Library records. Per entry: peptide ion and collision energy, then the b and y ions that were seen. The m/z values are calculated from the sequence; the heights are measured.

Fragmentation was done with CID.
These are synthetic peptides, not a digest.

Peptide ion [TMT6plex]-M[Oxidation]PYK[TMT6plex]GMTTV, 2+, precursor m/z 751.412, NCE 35
	377.206,30 b1
	451.222,2 y4
	497.793,9 b4++
	526.304,4 b5++
	563.312,12 y8++
	591.824,21 b6++
	637.322,3 b3
	642.348,34 b7++
	692.872,43 b8++
	865.501,9 y6
	994.580,2 b4
	1028.565,2 y7
	1125.618,100 y8
	1182.642,2 b6
	1283.689,8 b7

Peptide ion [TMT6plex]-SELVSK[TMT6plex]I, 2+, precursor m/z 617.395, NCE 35
	317.202,9 b1
	446.245,40 b2
	459.297,2 y6++
	489.360,12 y2
	551.847,100 b6++
	559.329,34 b3
	576.392,47 y3
	658.397,28 b4
	675.460,31 y4
	745.429,9 b5
	788.544,28 y5
	917.587,12 y6

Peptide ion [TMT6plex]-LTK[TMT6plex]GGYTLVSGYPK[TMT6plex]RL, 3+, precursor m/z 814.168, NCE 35
	343.254,9 b1
	371.760,5 y4++
	401.284,5 b3++
	429.794,2 b4++
	444.302,5 b2
	458.305,7 b5++
	481.803,5 y6++
	539.837,21 b6++
	574.853,5 y8++
	590.361,47 b7++
	631.395,5 y9++
	646.903,74 b8++
	681.919,12 y10++
	696.437,40 b9++
	739.953,28 b10++
	742.514,23 y4
	763.451,26 y11++
	768.464,19 b11++
	791.961,35 y12++
	801.560,7 b3
	849.995,19 b12++
	905.577,7 y5
	915.603,5 b5
	962.598,23 y6
	999.101,16 y14++
	1049.630,100 y7
	1077.151,14 b14++
	1078.666,9 b6
	1148.699,21 y8
	1179.714,5 b7
	1261.783,7 y9
	1292.798,5 b8
	1362.831,5 y10
	1391.866,5 b9
	1698.983,2 b12

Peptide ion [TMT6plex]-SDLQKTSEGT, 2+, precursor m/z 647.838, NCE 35
	306.130,4 y3
	317.202,1 b1
	375.685,4 y7++
	393.162,9 y4
	401.237,3 b5++
	432.229,3 b2
	451.761,7 b6++
	489.741,1 y9++
	494.209,21 y5
	495.277,14 b7++
	545.313,11 b3
	559.798,100 b8++
	588.309,68 b9++
	622.304,14 y6
	673.372,3 b4
	750.363,11 y7
	801.467,35 b5
	863.447,2 y8
	902.514,24 b6
	989.547,23 b7
	1118.589,5 b8

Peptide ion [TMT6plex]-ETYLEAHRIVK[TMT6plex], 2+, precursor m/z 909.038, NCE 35
	359.213,16 b1
	376.276,31 y1
	460.260,14 b2
	475.344,17 y2
	476.816,18 y6++
	537.277,3 b7++
	541.338,1 y7++
	588.428,20 y3
	597.880,5 y8++
	615.327,18 b8++
	623.324,29 b3
	671.869,14 b9++
	679.411,8 y9++
	721.404,32 b10++
	729.935,100 y10++
	736.408,30 b4
	744.529,20 y4
	865.450,75 b5
	881.588,33 y5
	936.488,26 b6
	952.625,70 y6
	1073.547,12 b7
	1081.668,30 y7
	1194.752,24 y8
	1229.648,12 b8
	1342.732,8 b9
	1357.815,17 y9
	1441.800,35 b10
	1458.863,25 y10

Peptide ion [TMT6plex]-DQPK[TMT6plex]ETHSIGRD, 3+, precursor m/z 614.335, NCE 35
	230.629,8 y4++
	345.197,50 b1
	347.167,3 y3
	460.251,6 y4
	464.287,6 b4++
	473.256,17 b2
	528.808,44 b5++
	547.283,22 y5
	570.308,100 b3
	579.332,25 b6++
	636.349,3 y9++
	647.861,17 b7++
	684.342,50 y6
	691.377,25 b8++
	747.919,8 b9++
	748.905,50 y11++
	776.430,8 b10++
	785.390,50 y7
	914.433,6 y8

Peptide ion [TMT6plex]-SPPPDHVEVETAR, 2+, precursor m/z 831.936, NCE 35
	317.202,22 b1
	347.204,4 y3
	414.255,1 b2
	430.727,1 b6++
	470.746,1 y8++
	476.246,2 y4
	480.261,2 b7++
	511.308,1 b3
	528.259,2 y9++
	544.782,4 b8++
	575.315,12 y5
	576.786,9 y10++
	594.317,3 b9++
	625.312,36 y11++
	658.838,4 b10++
	673.839,100 y12++
	704.357,7 y6
	709.362,3 b11++
	723.387,44 b5
	744.880,3 b12++
	803.426,6 y7
	860.446,2 b6
	940.485,74 y8
	959.515,2 b7
	1055.512,2 y9
	1088.557,6 b8
	1152.564,14 y10
	1187.626,1 b9
	1249.617,13 y11
	1316.668,2 b10
	1346.670,56 y12
	1488.753,2 b12

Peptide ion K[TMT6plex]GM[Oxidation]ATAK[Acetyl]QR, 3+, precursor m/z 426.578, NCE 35
	152.092,1 y2++
	175.119,17 y1
	237.145,3 y3++
	272.664,7 y4++
	281.665,29 b3++
	303.178,21 y2
	317.183,27 b4++
	323.188,25 y5++
	358.706,52 y6++
	367.707,55 b5++
	403.226,74 b6++
	415.287,95 b2
	432.224,3 y7++
	460.735,4 y8++
	473.283,42 y3
	488.278,43 b7++
	544.320,43 y4
	552.308,100 b8++
	562.322,14 b3
	633.359,8 b4
	645.368,18 y5
	716.405,15 y6
	734.407,2 b5

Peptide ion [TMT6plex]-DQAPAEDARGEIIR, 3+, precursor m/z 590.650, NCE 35
	175.119,2 y1
	345.197,3 b1
	401.287,5 y3
	407.748,100 y7++
	465.262,8 y8++
	473.256,2 b2
	544.293,7 b3
	613.828,2 y11++
	641.346,1 b4
	649.347,1 y12++
	685.331,11 b11++
	712.383,2 b5
	713.376,3 y13++
	741.873,6 b12++
	798.415,15 b13++
	841.425,3 b6
	956.452,28 b7

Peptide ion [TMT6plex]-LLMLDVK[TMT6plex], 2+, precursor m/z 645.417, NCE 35
	376.276,21 y1
	456.338,34 b2
	475.344,100 y2
	587.379,27 b3
	590.371,21 y3
	700.463,15 b4
	703.455,24 y4
	815.490,84 b5
	834.496,30 y5
	914.558,9 b6
	947.580,31 y6

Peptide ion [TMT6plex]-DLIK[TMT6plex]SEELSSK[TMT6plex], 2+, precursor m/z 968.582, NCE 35
	345.197,6 b1
	376.276,5 y1
	458.281,6 b2
	463.308,7 y2
	550.340,9 y3
	571.365,6 b3
	572.853,2 b6++
	637.374,4 b7++
	663.424,12 y4
	683.403,7 y8++
	693.916,2 b8++
	737.432,5 b9++
	739.945,5 y9++
	780.948,3 b10++
	792.466,9 y5
	796.487,100 y10++
	921.509,7 y6
	928.623,16 b4
	1008.541,17 y7
	1015.655,3 b5
	1144.698,8 b6
	1273.740,11 b7
	1365.799,11 y8
	1386.824,7 b8
	1473.856,4 b9
	1478.883,2 y9
	1560.889,2 b10
	1591.967,4 y10

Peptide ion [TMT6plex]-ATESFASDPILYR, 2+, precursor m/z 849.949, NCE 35
	301.207,2 b1
	402.255,2 b2
	531.298,5 b3
	618.330,4 b4
	661.403,100 y5
	765.398,4 b5
	836.435,3 b6
	923.467,3 b7
	934.499,2 y8
	1038.494,86 b8
	1081.568,2 y9
	1168.600,4 y10
	1248.631,2 b10
	1297.642,1 y11
	1361.715,1 b11
	1398.690,3 y12
	1524.778,1 b12